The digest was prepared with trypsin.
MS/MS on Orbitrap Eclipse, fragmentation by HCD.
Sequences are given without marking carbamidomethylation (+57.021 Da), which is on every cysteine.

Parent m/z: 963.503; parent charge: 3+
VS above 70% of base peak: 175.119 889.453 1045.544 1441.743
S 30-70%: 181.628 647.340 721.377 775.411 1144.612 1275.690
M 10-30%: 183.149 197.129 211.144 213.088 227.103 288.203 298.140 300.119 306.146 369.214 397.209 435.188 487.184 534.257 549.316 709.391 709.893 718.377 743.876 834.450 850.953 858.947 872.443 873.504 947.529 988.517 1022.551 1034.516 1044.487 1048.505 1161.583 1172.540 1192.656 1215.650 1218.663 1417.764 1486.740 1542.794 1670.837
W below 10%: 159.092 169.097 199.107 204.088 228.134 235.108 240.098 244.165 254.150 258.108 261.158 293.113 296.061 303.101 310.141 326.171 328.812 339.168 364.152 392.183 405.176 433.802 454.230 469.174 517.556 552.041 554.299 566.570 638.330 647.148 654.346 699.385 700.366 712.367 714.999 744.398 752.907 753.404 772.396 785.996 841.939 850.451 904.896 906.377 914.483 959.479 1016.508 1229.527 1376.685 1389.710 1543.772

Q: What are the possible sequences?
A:
- AAYEVLASTAGLAGATPEAVGVNPENFLR [99%]

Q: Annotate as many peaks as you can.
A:
| m/z | ion |
|---|---|
| 175.119 | y(1) |
| 199.107 | TP internal |
| 227.103 | PE internal |
| 228.134 | AVG internal |
| 235.108 | AY internal |
| 261.158 | FL internal |
| 288.203 | y(2) |
| 293.113 | YE internal |
| 298.140 | PEA internal |
| 306.146 | b(3) |
| 364.152 | AYE internal |
| 392.183 | YEV internal |
| 397.209 | PEAV internal |
| 435.188 | b(4) |
| 454.230 | PEAVG internal |
| 534.257 | b(5) |
| 549.316 | y(4) |
| 647.340 | b(6) |
| 700.366 | b(7)-18 |
| 712.367 | y(13)-18^2 |
| 718.377 | b(7) |
| 721.377 | y(13)^2 |
| 775.411 | y(6) |
| 889.453 | y(7) |
| 959.479 | b(10)-18 |
| 988.517 | y(8) |
| 1016.508 | b(11)-18 |
| 1034.516 | b(11) |
| 1045.544 | y(9) |
| 1144.612 | y(10) |
| 1215.650 | y(11) |
| 1441.743 | y(13) |
| 1542.794 | y(14) |
| 1670.837 | y(16) |

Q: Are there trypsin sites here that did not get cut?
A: Zero missed sites.

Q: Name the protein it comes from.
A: Two pore channel protein 2 (Tpcn2, A0A8C2QFV5), residues 320 to 348.